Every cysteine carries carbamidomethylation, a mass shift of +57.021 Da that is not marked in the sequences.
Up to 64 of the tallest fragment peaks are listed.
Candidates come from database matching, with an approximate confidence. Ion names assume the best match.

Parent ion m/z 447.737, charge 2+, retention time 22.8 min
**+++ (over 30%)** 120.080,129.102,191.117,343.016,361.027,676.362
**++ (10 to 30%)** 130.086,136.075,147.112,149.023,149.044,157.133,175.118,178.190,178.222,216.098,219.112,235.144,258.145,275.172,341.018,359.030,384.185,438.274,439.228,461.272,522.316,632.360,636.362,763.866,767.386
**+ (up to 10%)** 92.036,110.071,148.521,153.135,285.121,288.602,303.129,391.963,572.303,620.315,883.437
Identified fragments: y1 at 147.11; y2 at 275.17; y4 at 461.27; y6 at 676.36; b2 at 219.11; y1-H2O at 129.10; y1-NH3 at 130.09; y2-NH3 at 258.15; y5-NH3 at 572.30; a2 at 191.12; p-NH3(2+) at 439.23; int SQ at 216.10; int SQS-H2O at 285.12; int SQS at 303.13; imm F at 120.08
Candidates:
1. AFSQSVQK, 0.95
Modified residues: none; Theoretical neutral mass: 893.4607 Da; Bond coverage: 4 of 7; Protein: ATP-binding cassette sub-family C member 5 (ABCC5, O15440)

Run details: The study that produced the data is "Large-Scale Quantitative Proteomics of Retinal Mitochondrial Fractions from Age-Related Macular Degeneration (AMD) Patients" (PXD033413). Sample source (organism): Homo sapiens. RPE pellets freeze/thawed, differential centrifugation to organelle-enriched fraction; surfactant cocktail extraction, precipitation, on-pellet tryptic digestion; nano-LC (65 cm C18, 180 min) Orbitrap Fusion Lumos DDA, HCD, 240k MS1 (IonStar label-free). The sample: material: retinal pigment epithelium, organelle-enriched fraction; clinical group: early AMD (Minnesota Grading System stage 2). The proteins had been digested by trypsin. Data acquired on Orbitrap Fusion Lumos.